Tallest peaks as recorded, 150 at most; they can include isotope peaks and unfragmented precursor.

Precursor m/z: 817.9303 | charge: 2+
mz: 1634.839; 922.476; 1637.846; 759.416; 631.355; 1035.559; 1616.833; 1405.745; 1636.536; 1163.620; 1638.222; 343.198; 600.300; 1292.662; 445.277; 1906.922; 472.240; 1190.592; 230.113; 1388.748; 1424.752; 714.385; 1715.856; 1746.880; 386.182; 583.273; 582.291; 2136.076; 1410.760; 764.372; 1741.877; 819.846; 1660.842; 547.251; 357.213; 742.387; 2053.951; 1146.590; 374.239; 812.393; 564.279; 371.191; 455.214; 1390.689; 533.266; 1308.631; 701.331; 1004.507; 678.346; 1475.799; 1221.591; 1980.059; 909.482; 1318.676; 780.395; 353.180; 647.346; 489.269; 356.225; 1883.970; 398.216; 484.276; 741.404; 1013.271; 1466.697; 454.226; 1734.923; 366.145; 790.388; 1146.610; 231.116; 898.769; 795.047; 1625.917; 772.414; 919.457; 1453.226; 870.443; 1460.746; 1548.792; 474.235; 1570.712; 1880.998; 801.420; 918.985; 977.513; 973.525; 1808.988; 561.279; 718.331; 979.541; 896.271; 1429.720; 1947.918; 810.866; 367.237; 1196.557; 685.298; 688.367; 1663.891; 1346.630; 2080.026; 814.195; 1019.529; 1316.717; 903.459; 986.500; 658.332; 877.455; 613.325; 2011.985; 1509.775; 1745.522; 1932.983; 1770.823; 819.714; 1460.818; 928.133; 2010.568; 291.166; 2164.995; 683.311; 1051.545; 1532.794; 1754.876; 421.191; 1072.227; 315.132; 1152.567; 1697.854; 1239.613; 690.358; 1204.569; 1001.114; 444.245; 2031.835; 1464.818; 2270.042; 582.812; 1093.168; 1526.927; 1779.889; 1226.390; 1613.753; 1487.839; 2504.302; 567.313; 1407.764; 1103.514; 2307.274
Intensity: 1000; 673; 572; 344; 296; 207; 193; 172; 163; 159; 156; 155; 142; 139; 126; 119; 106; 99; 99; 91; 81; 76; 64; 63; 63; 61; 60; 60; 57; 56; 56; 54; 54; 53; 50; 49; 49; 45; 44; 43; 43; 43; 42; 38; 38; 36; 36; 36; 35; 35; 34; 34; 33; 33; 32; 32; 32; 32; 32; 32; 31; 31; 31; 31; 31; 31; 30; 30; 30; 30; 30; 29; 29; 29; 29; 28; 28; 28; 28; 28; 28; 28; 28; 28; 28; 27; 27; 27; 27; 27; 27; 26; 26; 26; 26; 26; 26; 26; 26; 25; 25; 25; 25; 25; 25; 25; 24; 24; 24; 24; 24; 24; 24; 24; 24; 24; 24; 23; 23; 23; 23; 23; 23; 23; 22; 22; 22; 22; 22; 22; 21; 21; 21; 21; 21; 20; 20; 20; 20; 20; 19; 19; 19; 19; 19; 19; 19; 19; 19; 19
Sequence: TQLEQLYQWAQVK
Probability correct: 99%
Molecular formula: C75H115N19O22; Precursor error: -0.2 ppm; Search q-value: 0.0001; Organism: Mus musculus
Marked peaks: y3 +QVK at 374.239; y4 +A at 445.277; y5 +W at 631.355; y6 +Q at 759.416; y7 +Y at 922.476; y8 +L at 1035.559; y9 +Q at 1163.620; y10 +E at 1292.662; y11 +L at 1405.745; b2 +TQ at 230.113; b3 +L at 343.198; b4 +E at 472.240; b5 +Q at 600.300; b8 +LYQ at 1004.507; b9 +W at 1190.592; y3-NH3 at 357.213; y6-NH3 at 742.387; y9-NH3 at 1146.590; b4-H2O at 454.226; b4-NH3 at 455.214; b5-H2O at 582.291; b5-NH3 at 583.273; b8-H2O at 986.500; a4 at 444.245; internal QLE-H2O at 353.180; internal QLE at 371.191; internal QWA at 386.182; internal LEQL at 484.276; b2 isotope at 231.116

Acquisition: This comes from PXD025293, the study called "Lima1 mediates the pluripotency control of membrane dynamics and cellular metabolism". The sample originates from Mus musculus. Conditions of this sample: treatment: proximity-dependent biotinylation of Lima1 interactors; extract: anti-biotin antibody enrichment of biotinylated peptides. Enzymatic digestion was performed using trypsin. Spectra from timsTOF Pro. Fragment m/z values are singly charged equivalents where a charge could be assigned, and as recorded otherwise.